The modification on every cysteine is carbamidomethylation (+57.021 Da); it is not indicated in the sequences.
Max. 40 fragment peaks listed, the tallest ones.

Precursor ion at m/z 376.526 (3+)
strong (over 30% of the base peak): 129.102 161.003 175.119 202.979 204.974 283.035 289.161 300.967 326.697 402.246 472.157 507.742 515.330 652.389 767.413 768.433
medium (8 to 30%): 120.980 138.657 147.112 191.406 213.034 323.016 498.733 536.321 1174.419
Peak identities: 175.119 [y1] | 289.161 [y2] | 402.246 [y3] | 515.330 [y4] | 652.389 [y5] | 326.697 [y5++] | 767.413 [y6] | 507.742 [y8++] | 498.733 [y8-H2O++]
Interpretation: LSCDHIINR
Est. probability: 99%
Elemental formula: C46H78N16O15S
Theoretical neutral mass: 1126.5553 Da
Bond coverage: 7 of 8
Neutral mass: 1126.556 Da

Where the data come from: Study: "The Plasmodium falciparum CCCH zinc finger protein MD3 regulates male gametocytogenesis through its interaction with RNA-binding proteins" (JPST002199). Sample details: organism: Plasmodium falciparum. The digestion used trypsin. The fragmentation method was HCD.